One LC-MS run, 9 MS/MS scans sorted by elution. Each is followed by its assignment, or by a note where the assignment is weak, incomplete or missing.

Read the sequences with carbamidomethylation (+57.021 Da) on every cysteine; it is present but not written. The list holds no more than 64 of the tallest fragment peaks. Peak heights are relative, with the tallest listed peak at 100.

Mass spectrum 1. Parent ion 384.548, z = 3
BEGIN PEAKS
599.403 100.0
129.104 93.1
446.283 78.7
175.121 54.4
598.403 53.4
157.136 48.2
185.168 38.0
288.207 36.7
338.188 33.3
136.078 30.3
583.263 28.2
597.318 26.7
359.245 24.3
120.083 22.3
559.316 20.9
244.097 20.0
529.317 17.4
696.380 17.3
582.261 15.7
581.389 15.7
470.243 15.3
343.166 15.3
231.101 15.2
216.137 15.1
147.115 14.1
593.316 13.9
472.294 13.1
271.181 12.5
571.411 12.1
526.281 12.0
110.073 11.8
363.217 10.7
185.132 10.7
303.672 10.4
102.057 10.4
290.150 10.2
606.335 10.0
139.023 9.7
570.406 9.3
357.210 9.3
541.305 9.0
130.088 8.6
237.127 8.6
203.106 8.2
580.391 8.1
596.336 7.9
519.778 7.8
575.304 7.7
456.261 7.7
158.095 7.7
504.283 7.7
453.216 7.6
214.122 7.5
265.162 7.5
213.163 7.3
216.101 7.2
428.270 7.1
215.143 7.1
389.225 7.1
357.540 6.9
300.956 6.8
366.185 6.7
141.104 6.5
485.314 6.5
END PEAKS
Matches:
- SKTEIM[Oxidation]SALR (confident, 98%)
Ion assignments:
BEGIN PEAKS
599.403 100.0 = unknown
129.104 93.1 = unknown
446.283 78.7 = y4
175.121 54.4 = y1
598.403 53.4 = unknown
157.136 48.2 = unknown
185.168 38.0 = unknown
288.207 36.7 = y2
338.188 33.3 = unknown
136.078 30.3 = unknown
583.263 28.2 = unknown
597.318 26.7 = unknown
359.245 24.3 = y3
120.083 22.3 = unknown
559.316 20.9 = b5
244.097 20.0 = unknown
529.317 17.4 = y5-CH4SO
696.380 17.3 = unknown
582.261 15.7 = unknown
581.389 15.7 = unknown
470.243 15.3 = unknown
343.166 15.3 = unknown
231.101 15.2 = unknown
216.137 15.1 = b2
147.115 14.1 = unknown
593.316 13.9 = y5
472.294 13.1 = unknown
271.181 12.5 = y2-NH3
571.411 12.1 = unknown
526.281 12.0 = unknown
110.073 11.8 = unknown
363.217 10.7 = precursor-CH4SO 3+
185.132 10.7 = unknown
303.672 10.4 = unknown
102.057 10.4 = imm. E
290.150 10.2 = unknown
606.335 10.0 = unknown
139.023 9.7 = unknown
570.406 9.3 = unknown
357.210 9.3 = unknown
541.305 9.0 = b5-H2O
130.088 8.6 = unknown
237.127 8.6 = unknown
203.106 8.2 = unknown
580.391 8.1 = unknown
596.336 7.9 = unknown
519.778 7.8 = unknown
575.304 7.7 = y5-H2O
456.261 7.7 = unknown
158.095 7.7 = y1-NH3
504.283 7.7 = unknown
453.216 7.6 = unknown
214.122 7.5 = unknown
265.162 7.5 = unknown
213.163 7.3 = unknown
216.101 7.2 = unknown
428.270 7.1 = y4-H2O
215.143 7.1 = unknown
389.225 7.1 = unknown
357.540 6.9 = unknown
300.956 6.8 = unknown
366.185 6.7 = unknown
141.104 6.5 = unknown
485.314 6.5 = unknown
END PEAKS

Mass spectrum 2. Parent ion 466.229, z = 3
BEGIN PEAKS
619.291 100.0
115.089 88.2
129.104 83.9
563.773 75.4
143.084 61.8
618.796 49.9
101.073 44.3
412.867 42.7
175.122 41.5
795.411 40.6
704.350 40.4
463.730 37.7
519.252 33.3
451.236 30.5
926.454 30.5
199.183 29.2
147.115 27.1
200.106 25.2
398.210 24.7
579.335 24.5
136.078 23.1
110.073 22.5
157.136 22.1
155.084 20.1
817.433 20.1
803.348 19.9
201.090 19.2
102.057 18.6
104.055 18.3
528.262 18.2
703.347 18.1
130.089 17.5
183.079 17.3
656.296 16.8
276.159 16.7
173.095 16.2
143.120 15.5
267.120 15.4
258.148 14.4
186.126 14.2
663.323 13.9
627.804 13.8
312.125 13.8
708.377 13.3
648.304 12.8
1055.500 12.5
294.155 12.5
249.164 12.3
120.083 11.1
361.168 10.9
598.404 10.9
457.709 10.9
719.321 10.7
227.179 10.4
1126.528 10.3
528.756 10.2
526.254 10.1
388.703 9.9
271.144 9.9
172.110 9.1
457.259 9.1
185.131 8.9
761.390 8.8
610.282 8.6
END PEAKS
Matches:
- AAQAEMSEKFER (confident, 99%)
Ion assignments:
BEGIN PEAKS
619.291 100.0 = y10-NH3 2+
115.089 88.2 = a2
129.104 83.9 = unknown
563.773 75.4 = y9 2+
143.084 61.8 = b2
618.796 49.9 = y10-H2O 2+
101.073 44.3 = imm. Q
412.867 42.7 = unknown
175.122 41.5 = y1
795.411 40.6 = y6
704.350 40.4 = unknown
463.730 37.7 = y7 2+
519.252 33.3 = y8-H2O 2+
451.236 30.5 = y3
926.454 30.5 = y7
199.183 29.2 = unknown
147.115 27.1 = unknown
200.106 25.2 = int. AQ
398.210 24.7 = y6 2+
579.335 24.5 = y4
136.078 23.1 = unknown
110.073 22.5 = unknown
157.136 22.1 = unknown
155.084 20.1 = unknown
817.433 20.1 = unknown
803.348 19.9 = unknown
201.090 19.2 = int. AE
102.057 18.6 = imm. E
104.055 18.3 = imm. M
528.262 18.2 = unknown
703.347 18.1 = unknown
130.089 17.5 = unknown
183.079 17.3 = int. AE-H2O
656.296 16.8 = unknown
276.159 16.7 = unknown
173.095 16.2 = int. AE-CO
143.120 15.5 = unknown
267.120 15.4 = unknown
258.148 14.4 = int. EK
186.126 14.2 = unknown
663.323 13.9 = y11 2+
627.804 13.8 = y10 2+
312.125 13.8 = unknown
708.377 13.3 = y5
648.304 12.8 = unknown
1055.500 12.5 = y8
294.155 12.5 = unknown
249.164 12.3 = unknown
120.083 11.1 = imm. F
361.168 10.9 = unknown
598.404 10.9 = unknown
457.709 10.9 = unknown
719.321 10.7 = unknown
227.179 10.4 = unknown
1126.528 10.3 = y9
528.756 10.2 = unknown
526.254 10.1 = unknown
388.703 9.9 = unknown
271.144 9.9 = b3
172.110 9.1 = int. AQ-CO
457.259 9.1 = unknown
185.131 8.9 = unknown
761.390 8.8 = unknown
610.282 8.6 = unknown
END PEAKS

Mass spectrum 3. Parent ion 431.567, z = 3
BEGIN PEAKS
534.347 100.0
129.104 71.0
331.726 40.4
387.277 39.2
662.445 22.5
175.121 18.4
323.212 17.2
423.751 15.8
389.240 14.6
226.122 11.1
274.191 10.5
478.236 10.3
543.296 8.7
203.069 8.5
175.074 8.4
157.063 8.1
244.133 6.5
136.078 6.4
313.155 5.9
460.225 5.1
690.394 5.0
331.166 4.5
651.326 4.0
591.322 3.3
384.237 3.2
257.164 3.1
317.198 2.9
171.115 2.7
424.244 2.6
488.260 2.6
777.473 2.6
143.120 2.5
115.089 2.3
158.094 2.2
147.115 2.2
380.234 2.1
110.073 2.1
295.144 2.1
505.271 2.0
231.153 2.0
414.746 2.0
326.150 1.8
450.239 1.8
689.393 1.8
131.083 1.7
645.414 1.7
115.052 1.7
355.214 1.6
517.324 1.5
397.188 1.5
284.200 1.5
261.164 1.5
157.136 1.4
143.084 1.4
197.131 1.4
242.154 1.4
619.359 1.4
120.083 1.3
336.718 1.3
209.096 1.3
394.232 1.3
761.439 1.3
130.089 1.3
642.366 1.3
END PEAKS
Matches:
- KMIDYVSTHAK (probable, 90%)
Ion assignments:
BEGIN PEAKS
534.347 100.0 = unknown
129.104 71.0 = y1-H2O
331.726 40.4 = unknown
387.277 39.2 = unknown
662.445 22.5 = unknown
175.121 18.4 = unknown
323.212 17.2 = unknown
423.751 15.8 = unknown
389.240 14.6 = unknown
226.122 11.1 = unknown
274.191 10.5 = unknown
478.236 10.3 = unknown
543.296 8.7 = y5
203.069 8.5 = unknown
175.074 8.4 = unknown
157.063 8.1 = unknown
244.133 6.5 = unknown
136.078 6.4 = imm. Y
313.155 5.9 = unknown
460.225 5.1 = unknown
690.394 5.0 = unknown
331.166 4.5 = unknown
651.326 4.0 = b5
591.322 3.3 = unknown
384.237 3.2 = unknown
257.164 3.1 = unknown
317.198 2.9 = unknown
171.115 2.7 = unknown
424.244 2.6 = unknown
488.260 2.6 = b4
777.473 2.6 = unknown
143.120 2.5 = unknown
115.089 2.3 = unknown
158.094 2.2 = unknown
147.115 2.2 = y1
380.234 2.1 = unknown
110.073 2.1 = imm. H
295.144 2.1 = unknown
505.271 2.0 = unknown
231.153 2.0 = unknown
414.746 2.0 = unknown
326.150 1.8 = unknown
450.239 1.8 = unknown
689.393 1.8 = unknown
131.083 1.7 = unknown
645.414 1.7 = unknown
115.052 1.7 = unknown
355.214 1.6 = y3
517.324 1.5 = unknown
397.188 1.5 = unknown
284.200 1.5 = unknown
261.164 1.5 = unknown
157.136 1.4 = unknown
143.084 1.4 = unknown
197.131 1.4 = unknown
242.154 1.4 = unknown
619.359 1.4 = unknown
120.083 1.3 = unknown
336.718 1.3 = unknown
209.096 1.3 = unknown
394.232 1.3 = unknown
761.439 1.3 = unknown
130.089 1.3 = y1-NH3
642.366 1.3 = y6
END PEAKS

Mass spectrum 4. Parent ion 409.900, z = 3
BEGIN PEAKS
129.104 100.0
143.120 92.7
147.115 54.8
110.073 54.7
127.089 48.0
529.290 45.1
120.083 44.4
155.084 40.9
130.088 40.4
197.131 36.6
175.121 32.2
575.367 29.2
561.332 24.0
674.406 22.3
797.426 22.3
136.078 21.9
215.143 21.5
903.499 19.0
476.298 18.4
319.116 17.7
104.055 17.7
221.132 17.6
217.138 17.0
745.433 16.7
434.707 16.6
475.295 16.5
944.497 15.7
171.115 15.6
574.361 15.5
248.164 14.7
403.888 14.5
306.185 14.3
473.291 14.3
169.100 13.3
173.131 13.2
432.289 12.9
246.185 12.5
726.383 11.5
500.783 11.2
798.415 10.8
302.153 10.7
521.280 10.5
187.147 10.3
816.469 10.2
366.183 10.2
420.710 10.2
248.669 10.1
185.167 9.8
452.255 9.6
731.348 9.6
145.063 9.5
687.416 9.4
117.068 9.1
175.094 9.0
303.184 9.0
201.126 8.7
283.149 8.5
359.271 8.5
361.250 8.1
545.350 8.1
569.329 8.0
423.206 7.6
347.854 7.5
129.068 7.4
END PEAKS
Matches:
- GIGPSAAEKLER (confident, 99%)
Ion assignments:
BEGIN PEAKS
129.104 100.0 = unknown
143.120 92.7 = a2
147.115 54.8 = unknown
110.073 54.7 = unknown
127.089 48.0 = unknown
529.290 45.1 = y10 2+
120.083 44.4 = unknown
155.084 40.9 = unknown
130.088 40.4 = unknown
197.131 36.6 = unknown
175.121 32.2 = y1
575.367 29.2 = unknown
561.332 24.0 = unknown
674.406 22.3 = unknown
797.426 22.3 = unknown
136.078 21.9 = unknown
215.143 21.5 = unknown
903.499 19.0 = y8
476.298 18.4 = unknown
319.116 17.7 = unknown
104.055 17.7 = unknown
221.132 17.6 = unknown
217.138 17.0 = unknown
745.433 16.7 = y6
434.707 16.6 = unknown
475.295 16.5 = unknown
944.497 15.7 = unknown
171.115 15.6 = b2
574.361 15.5 = unknown
248.164 14.7 = unknown
403.888 14.5 = unknown
306.185 14.3 = unknown
473.291 14.3 = unknown
169.100 13.3 = unknown
173.131 13.2 = unknown
432.289 12.9 = unknown
246.185 12.5 = unknown
726.383 11.5 = unknown
500.783 11.2 = y9 2+
798.415 10.8 = unknown
302.153 10.7 = unknown
521.280 10.5 = unknown
187.147 10.3 = unknown
816.469 10.2 = y7
366.183 10.2 = unknown
420.710 10.2 = unknown
248.669 10.1 = unknown
185.167 9.8 = unknown
452.255 9.6 = y8 2+
731.348 9.6 = unknown
145.063 9.5 = unknown
687.416 9.4 = unknown
117.068 9.1 = unknown
175.094 9.0 = unknown
303.184 9.0 = unknown
201.126 8.7 = unknown
283.149 8.5 = unknown
359.271 8.5 = unknown
361.250 8.1 = unknown
545.350 8.1 = y4
569.329 8.0 = unknown
423.206 7.6 = unknown
347.854 7.5 = unknown
129.068 7.4 = unknown
END PEAKS
Probably co-isolated: KGPFADDHLVK/3 at m/z 409.56, with y1 at 147.115 | y2 at 246.185 | y3 at 359.271 | y6 at 726.383 | b7 at 731.348 | y7 at 797.426 | y8 at 944.497

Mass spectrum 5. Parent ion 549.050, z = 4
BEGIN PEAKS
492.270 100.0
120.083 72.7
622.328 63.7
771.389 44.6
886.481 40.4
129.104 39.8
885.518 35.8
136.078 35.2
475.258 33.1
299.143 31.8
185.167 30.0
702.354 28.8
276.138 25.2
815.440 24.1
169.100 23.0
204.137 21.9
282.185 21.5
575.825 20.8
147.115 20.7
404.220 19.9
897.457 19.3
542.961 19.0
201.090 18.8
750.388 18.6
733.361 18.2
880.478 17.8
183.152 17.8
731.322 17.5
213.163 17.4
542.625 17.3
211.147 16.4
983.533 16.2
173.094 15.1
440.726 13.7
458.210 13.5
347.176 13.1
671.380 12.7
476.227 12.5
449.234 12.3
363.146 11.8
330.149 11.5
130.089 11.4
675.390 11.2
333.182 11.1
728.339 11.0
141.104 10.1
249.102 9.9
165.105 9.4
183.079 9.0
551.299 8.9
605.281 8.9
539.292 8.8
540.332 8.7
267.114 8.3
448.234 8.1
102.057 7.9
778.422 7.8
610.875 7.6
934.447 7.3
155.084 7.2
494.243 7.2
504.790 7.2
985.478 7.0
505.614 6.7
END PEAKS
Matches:
- MNREEALELVKPHLTEQR (possible, 60%)
Ion assignments:
BEGIN PEAKS
492.270 100.0 = unknown
120.083 72.7 = unknown
622.328 63.7 = unknown
771.389 44.6 = unknown
886.481 40.4 = unknown
129.104 39.8 = unknown
885.518 35.8 = unknown
136.078 35.2 = unknown
475.258 33.1 = unknown
299.143 31.8 = unknown
185.167 30.0 = unknown
702.354 28.8 = unknown
276.138 25.2 = unknown
815.440 24.1 = unknown
169.100 23.0 = unknown
204.137 21.9 = unknown
282.185 21.5 = unknown
575.825 20.8 = unknown
147.115 20.7 = unknown
404.220 19.9 = unknown
897.457 19.3 = unknown
542.961 19.0 = unknown
201.090 18.8 = unknown
750.388 18.6 = unknown
733.361 18.2 = unknown
880.478 17.8 = y7
183.152 17.8 = unknown
731.322 17.5 = b6
213.163 17.4 = unknown
542.625 17.3 = unknown
211.147 16.4 = unknown
983.533 16.2 = unknown
173.094 15.1 = unknown
440.726 13.7 = unknown
458.210 13.5 = unknown
347.176 13.1 = unknown
671.380 12.7 = unknown
476.227 12.5 = unknown
449.234 12.3 = unknown
363.146 11.8 = unknown
330.149 11.5 = unknown
130.089 11.4 = unknown
675.390 11.2 = y11 2+
333.182 11.1 = unknown
728.339 11.0 = unknown
141.104 10.1 = unknown
249.102 9.9 = unknown
165.105 9.4 = unknown
183.079 9.0 = unknown
551.299 8.9 = unknown
605.281 8.9 = unknown
539.292 8.8 = unknown
540.332 8.7 = unknown
267.114 8.3 = unknown
448.234 8.1 = unknown
102.057 7.9 = unknown
778.422 7.8 = unknown
610.875 7.6 = unknown
934.447 7.3 = unknown
155.084 7.2 = unknown
494.243 7.2 = unknown
504.790 7.2 = y8 2+
985.478 7.0 = unknown
505.614 6.7 = unknown
END PEAKS

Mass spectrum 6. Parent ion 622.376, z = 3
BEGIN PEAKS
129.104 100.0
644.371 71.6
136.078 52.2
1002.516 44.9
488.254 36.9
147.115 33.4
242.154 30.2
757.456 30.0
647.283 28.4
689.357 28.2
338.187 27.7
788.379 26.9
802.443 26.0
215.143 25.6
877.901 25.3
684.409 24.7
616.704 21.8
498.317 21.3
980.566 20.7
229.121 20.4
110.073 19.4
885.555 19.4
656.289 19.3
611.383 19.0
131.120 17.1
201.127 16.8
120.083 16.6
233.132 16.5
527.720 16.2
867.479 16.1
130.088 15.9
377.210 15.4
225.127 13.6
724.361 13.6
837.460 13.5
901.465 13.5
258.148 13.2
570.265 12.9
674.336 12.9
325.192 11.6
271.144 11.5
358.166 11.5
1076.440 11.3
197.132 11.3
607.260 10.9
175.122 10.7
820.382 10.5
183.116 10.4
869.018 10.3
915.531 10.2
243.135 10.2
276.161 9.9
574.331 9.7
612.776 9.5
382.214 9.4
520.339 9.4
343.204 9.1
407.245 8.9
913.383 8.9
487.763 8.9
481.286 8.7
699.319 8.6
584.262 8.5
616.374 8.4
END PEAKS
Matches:
- KGVNVPNASIKLPGITEK (probable, 90%)
Ion assignments:
BEGIN PEAKS
129.104 100.0 = y1-H2O
644.371 71.6 = y6
136.078 52.2 = unknown
1002.516 44.9 = unknown
488.254 36.9 = unknown
147.115 33.4 = y1
242.154 30.2 = unknown
757.456 30.0 = y7
647.283 28.4 = unknown
689.357 28.2 = unknown
338.187 27.7 = unknown
788.379 26.9 = unknown
802.443 26.0 = unknown
215.143 25.6 = unknown
877.901 25.3 = unknown
684.409 24.7 = y13 2+
616.704 21.8 = precursor-NH3 3+
498.317 21.3 = unknown
980.566 20.7 = b10
229.121 20.4 = unknown
110.073 19.4 = unknown
885.555 19.4 = y8
656.289 19.3 = unknown
611.383 19.0 = b12 2+
131.120 17.1 = unknown
201.127 16.8 = unknown
120.083 16.6 = unknown
233.132 16.5 = unknown
527.720 16.2 = unknown
867.479 16.1 = b9
130.088 15.9 = y1-NH3
377.210 15.4 = y3
225.127 13.6 = unknown
724.361 13.6 = unknown
837.460 13.5 = unknown
901.465 13.5 = unknown
258.148 13.2 = y2-H2O
570.265 12.9 = unknown
674.336 12.9 = unknown
325.192 11.6 = unknown
271.144 11.5 = int. GVN
358.166 11.5 = unknown
1076.440 11.3 = unknown
197.132 11.3 = unknown
607.260 10.9 = unknown
175.122 10.7 = unknown
820.382 10.5 = unknown
183.116 10.4 = unknown
869.018 10.3 = y17 2+
915.531 10.2 = unknown
243.135 10.2 = unknown
276.161 9.9 = y2
574.331 9.7 = unknown
612.776 9.5 = unknown
382.214 9.4 = b4-NH3
520.339 9.4 = unknown
343.204 9.1 = unknown
407.245 8.9 = unknown
913.383 8.9 = unknown
487.763 8.9 = unknown
481.286 8.7 = b5-NH3
699.319 8.6 = unknown
584.262 8.5 = unknown
616.374 8.4 = precursor-H2O 3+
END PEAKS

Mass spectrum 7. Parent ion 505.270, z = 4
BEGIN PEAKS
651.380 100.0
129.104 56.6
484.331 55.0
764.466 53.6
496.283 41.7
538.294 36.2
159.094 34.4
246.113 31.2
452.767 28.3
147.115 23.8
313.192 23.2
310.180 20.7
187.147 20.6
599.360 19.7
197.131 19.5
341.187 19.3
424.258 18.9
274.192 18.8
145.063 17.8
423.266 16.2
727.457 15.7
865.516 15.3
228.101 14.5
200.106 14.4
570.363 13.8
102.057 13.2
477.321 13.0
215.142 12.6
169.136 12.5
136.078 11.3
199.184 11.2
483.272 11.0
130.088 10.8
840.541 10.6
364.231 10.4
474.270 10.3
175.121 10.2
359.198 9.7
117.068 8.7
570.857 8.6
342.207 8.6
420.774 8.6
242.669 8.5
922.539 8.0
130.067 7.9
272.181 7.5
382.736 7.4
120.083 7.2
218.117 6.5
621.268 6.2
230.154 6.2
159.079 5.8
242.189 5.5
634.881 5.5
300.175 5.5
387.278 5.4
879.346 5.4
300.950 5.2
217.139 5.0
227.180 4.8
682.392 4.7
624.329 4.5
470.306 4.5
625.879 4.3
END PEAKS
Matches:
- TKEM[Oxidation]DEEWLLKDPIVR (confident, 99%)
Ion assignments:
BEGIN PEAKS
651.380 100.0 = unknown
129.104 56.6 = unknown
484.331 55.0 = y4
764.466 53.6 = unknown
496.283 41.7 = unknown
538.294 36.2 = unknown
159.094 34.4 = imm. W
246.113 31.2 = unknown
452.767 28.3 = unknown
147.115 23.8 = unknown
313.192 23.2 = unknown
310.180 20.7 = unknown
187.147 20.6 = unknown
599.360 19.7 = y5
197.131 19.5 = unknown
341.187 19.3 = b3-H2O
424.258 18.9 = unknown
274.192 18.8 = y2
145.063 17.8 = unknown
423.266 16.2 = unknown
727.457 15.7 = y6
865.516 15.3 = unknown
228.101 14.5 = unknown
200.106 14.4 = unknown
570.363 13.8 = y9 2+
102.057 13.2 = imm. E
477.321 13.0 = y8 2+
215.142 12.6 = unknown
169.136 12.5 = unknown
136.078 11.3 = unknown
199.184 11.2 = unknown
483.272 11.0 = unknown
130.088 10.8 = unknown
840.541 10.6 = y7
364.231 10.4 = y6 2+
474.270 10.3 = unknown
175.121 10.2 = y1
359.198 9.7 = b3
117.068 8.7 = unknown
570.857 8.6 = unknown
342.207 8.6 = unknown
420.774 8.6 = y7 2+
242.669 8.5 = y4 2+
922.539 8.0 = unknown
130.067 7.9 = unknown
272.181 7.5 = unknown
382.736 7.4 = unknown
120.083 7.2 = unknown
218.117 6.5 = unknown
621.268 6.2 = b5
230.154 6.2 = b2
159.079 5.8 = unknown
242.189 5.5 = unknown
634.881 5.5 = y10 2+
300.175 5.5 = unknown
387.278 5.4 = y3
879.346 5.4 = b7
300.950 5.2 = unknown
217.139 5.0 = unknown
227.180 4.8 = unknown
682.392 4.7 = unknown
624.329 4.5 = unknown
470.306 4.5 = int. LLKD
625.879 4.3 = y10-H2O 2+
END PEAKS
Probably co-isolated: SGTLIDLYK/2 at m/z 505.29, with b2 at 145.063 | y1 at 147.115 | b3 at 246.113 | y2 at 310.180 | y3 at 423.266 | y4 at 538.294 | y5 at 651.380 | y6 at 764.466 | y7 at 865.516 | y8 at 922.539

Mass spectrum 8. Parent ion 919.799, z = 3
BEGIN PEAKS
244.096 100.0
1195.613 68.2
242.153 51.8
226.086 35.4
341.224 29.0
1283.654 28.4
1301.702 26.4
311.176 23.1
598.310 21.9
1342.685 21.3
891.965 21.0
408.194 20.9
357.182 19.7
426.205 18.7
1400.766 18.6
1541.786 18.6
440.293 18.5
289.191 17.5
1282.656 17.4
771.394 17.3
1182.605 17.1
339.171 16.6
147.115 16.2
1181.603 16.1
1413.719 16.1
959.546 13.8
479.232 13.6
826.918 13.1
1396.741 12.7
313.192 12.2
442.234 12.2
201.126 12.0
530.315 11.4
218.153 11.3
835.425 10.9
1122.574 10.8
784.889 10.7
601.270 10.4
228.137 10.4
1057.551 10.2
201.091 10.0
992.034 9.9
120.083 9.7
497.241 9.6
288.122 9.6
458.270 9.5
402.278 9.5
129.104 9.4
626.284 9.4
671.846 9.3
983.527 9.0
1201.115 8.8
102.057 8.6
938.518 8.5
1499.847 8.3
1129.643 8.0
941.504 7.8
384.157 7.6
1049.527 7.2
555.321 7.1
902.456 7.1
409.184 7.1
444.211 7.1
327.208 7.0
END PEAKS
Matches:
- ENISAEMTVIQGAAFPDSHEEVIAAK (confident, 99%)
Ion assignments:
BEGIN PEAKS
244.096 100.0 = b2
1195.613 68.2 = y11
242.153 51.8 = unknown
226.086 35.4 = b2-H2O
341.224 29.0 = unknown
1283.654 28.4 = unknown
1301.702 26.4 = unknown
311.176 23.1 = unknown
598.310 21.9 = y11 2+
1342.685 21.3 = y12
891.965 21.0 = y17 2+
408.194 20.9 = unknown
357.182 19.7 = b3
426.205 18.7 = b4-H2O
1400.766 18.6 = unknown
1541.786 18.6 = y15
440.293 18.5 = unknown
289.191 17.5 = y3
1282.656 17.4 = unknown
771.394 17.3 = y15 2+
1182.605 17.1 = unknown
339.171 16.6 = b3-H2O
147.115 16.2 = y1
1181.603 16.1 = unknown
1413.719 16.1 = y13
959.546 13.8 = unknown
479.232 13.6 = unknown
826.918 13.1 = y16-NH3 2+
1396.741 12.7 = unknown
313.192 12.2 = unknown
442.234 12.2 = unknown
201.126 12.0 = y2-NH3
530.315 11.4 = unknown
218.153 11.3 = y2
835.425 10.9 = y16 2+
1122.574 10.8 = unknown
784.889 10.7 = unknown
601.270 10.4 = unknown
228.137 10.4 = int. NI
1057.551 10.2 = y20 2+
201.091 10.0 = int. AE
992.034 9.9 = y19 2+
120.083 9.7 = imm. F
497.241 9.6 = b5-H2O
288.122 9.6 = int. SAE
458.270 9.5 = unknown
402.278 9.5 = y4
129.104 9.4 = y1-H2O
626.284 9.4 = b6-H2O
671.846 9.3 = y12 2+
983.527 9.0 = y9
1201.115 8.8 = y23 2+
102.057 8.6 = a1
938.518 8.5 = unknown
1499.847 8.3 = unknown
1129.643 8.0 = unknown
941.504 7.8 = y18 2+
384.157 7.6 = unknown
1049.527 7.2 = unknown
555.321 7.1 = unknown
902.456 7.1 = unknown
409.184 7.1 = unknown
444.211 7.1 = b4
327.208 7.0 = unknown
END PEAKS
Probably co-isolated: IQVVVGDGLSSAAIGANIR/2 at m/z 920.53, with b2 at 242.153 | b3 at 341.224 | b4 at 440.293 | y5 at 530.315 | y10 at 959.546 | y12 at 1129.643 | y14 at 1301.702 | y15 at 1400.766 | y16 at 1499.847

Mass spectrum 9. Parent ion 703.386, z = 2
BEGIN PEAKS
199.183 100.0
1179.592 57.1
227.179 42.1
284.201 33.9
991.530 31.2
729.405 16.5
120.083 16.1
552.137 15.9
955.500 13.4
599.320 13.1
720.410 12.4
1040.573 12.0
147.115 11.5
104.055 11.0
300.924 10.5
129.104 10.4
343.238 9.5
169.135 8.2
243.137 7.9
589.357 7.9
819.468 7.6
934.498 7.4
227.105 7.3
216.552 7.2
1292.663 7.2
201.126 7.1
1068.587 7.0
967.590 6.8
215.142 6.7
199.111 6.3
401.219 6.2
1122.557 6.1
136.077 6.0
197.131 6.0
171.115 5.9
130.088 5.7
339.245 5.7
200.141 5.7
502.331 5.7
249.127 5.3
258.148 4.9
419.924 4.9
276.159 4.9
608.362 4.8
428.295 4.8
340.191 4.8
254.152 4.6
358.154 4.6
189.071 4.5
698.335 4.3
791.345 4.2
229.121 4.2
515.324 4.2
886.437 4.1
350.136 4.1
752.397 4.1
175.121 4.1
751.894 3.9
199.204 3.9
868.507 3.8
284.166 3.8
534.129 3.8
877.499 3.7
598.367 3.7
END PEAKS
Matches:
- ILGMGDVMSLIEK (confident, 99%)
Ion assignments:
BEGIN PEAKS
199.183 100.0 = a2
1179.592 57.1 = y11
227.179 42.1 = b2
284.201 33.9 = b3
991.530 31.2 = y9
729.405 16.5 = unknown
120.083 16.1 = unknown
552.137 15.9 = unknown
955.500 13.4 = unknown
599.320 13.1 = unknown
720.410 12.4 = y6
1040.573 12.0 = unknown
147.115 11.5 = y1
104.055 11.0 = imm. M
300.924 10.5 = unknown
129.104 10.4 = y1-H2O
343.238 9.5 = unknown
169.135 8.2 = unknown
243.137 7.9 = int. IE
589.357 7.9 = y5
819.468 7.6 = y7
934.498 7.4 = y8
227.105 7.3 = unknown
216.552 7.2 = unknown
1292.663 7.2 = y12
201.126 7.1 = int. SL
1068.587 7.0 = unknown
967.590 6.8 = unknown
215.142 6.7 = int. IE-CO
199.111 6.3 = unknown
401.219 6.2 = unknown
1122.557 6.1 = y10
136.077 6.0 = unknown
197.131 6.0 = unknown
171.115 5.9 = int. LG
130.088 5.7 = y1-NH3
339.245 5.7 = unknown
200.141 5.7 = unknown
502.331 5.7 = y4
249.127 5.3 = unknown
258.148 4.9 = y2-H2O
419.924 4.9 = unknown
276.159 4.9 = y2
608.362 4.8 = unknown
428.295 4.8 = unknown
340.191 4.8 = unknown
254.152 4.6 = unknown
358.154 4.6 = unknown
189.071 4.5 = int. GM
698.335 4.3 = unknown
791.345 4.2 = unknown
229.121 4.2 = unknown
515.324 4.2 = unknown
886.437 4.1 = b9-H2O
350.136 4.1 = unknown
752.397 4.1 = unknown
175.121 4.1 = unknown
751.894 3.9 = unknown
199.204 3.9 = unknown
868.507 3.8 = unknown
284.166 3.8 = unknown
534.129 3.8 = unknown
877.499 3.7 = unknown
598.367 3.7 = unknown
END PEAKS
Probably co-isolated: KINELMPEIIEFSDLGDFIHQPVK/4 at m/z 703.88, with y3 at 343.238 | b5 at 598.367 | y5 at 608.362 | b6 at 729.405 | b8 at 955.500 | y9 at 1040.573 | b9 at 1068.587

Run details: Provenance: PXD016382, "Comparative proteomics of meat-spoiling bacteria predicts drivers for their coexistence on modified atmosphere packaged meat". Recorded for this sample: material: bacterial cells; medium: meat simulation medium; time: exponential growth phase. The sample was digested using trypsin. Mass spectrometer: Q Exactive HF-X. Fragmentation method: HCD.